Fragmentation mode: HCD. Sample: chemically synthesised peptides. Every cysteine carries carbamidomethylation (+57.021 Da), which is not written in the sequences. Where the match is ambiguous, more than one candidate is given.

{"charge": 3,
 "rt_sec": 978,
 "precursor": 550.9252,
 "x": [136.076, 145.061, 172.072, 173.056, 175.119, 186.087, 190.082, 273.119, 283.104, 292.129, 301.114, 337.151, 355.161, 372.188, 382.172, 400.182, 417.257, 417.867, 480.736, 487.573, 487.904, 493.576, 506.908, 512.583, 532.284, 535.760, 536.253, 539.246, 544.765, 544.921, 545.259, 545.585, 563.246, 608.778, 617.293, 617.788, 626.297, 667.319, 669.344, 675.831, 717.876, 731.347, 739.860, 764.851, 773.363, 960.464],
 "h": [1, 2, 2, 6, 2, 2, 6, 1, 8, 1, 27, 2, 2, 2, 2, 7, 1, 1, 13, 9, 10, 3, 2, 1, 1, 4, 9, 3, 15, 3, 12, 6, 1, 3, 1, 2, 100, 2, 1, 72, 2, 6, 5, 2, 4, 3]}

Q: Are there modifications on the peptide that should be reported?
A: No, there is none to report.

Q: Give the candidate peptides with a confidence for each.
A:
  DGQVYQGSFHDNKR - 99%

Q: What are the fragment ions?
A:
| m/z | ion |
|---|---|
| 136.076 | immonium Y |
| 145.061 | a(2) |
| 173.056 | b(2) |
| 175.119 | y(1) |
| 186.087 | internal GQ |
| 273.119 | a(3) |
| 283.104 | b(3)-H2O |
| 292.129 | internal YQ |
| 301.114 | b(3) |
| 372.188 | a(4) |
| 382.172 | b(4)-H2O |
| 400.182 | b(4) |
| 417.257 | y(3) |
| 480.736 | y(8)²⁺ |
| 493.576 | y(12)³⁺ |
| 512.583 | y(13)³⁺ |
| 532.284 | y(4) |
| 535.760 | y(9)-H2O²⁺ |
| 536.253 | y(9)-NH3²⁺ |
| 544.765 | y(9)²⁺ |
| 544.921 | p-H2O³⁺ |
| 563.246 | b(5) |
| 617.293 | y(10)-H2O²⁺ |
| 617.788 | y(10)-NH3²⁺ |
| 626.297 | y(10)²⁺ |
| 667.319 | y(11)-NH3²⁺ |
| 669.344 | y(5) |
| 675.831 | y(11)²⁺ |
| 731.347 | y(12)-NH3²⁺ |
| 739.860 | y(12)²⁺ |
| 960.464 | y(8) |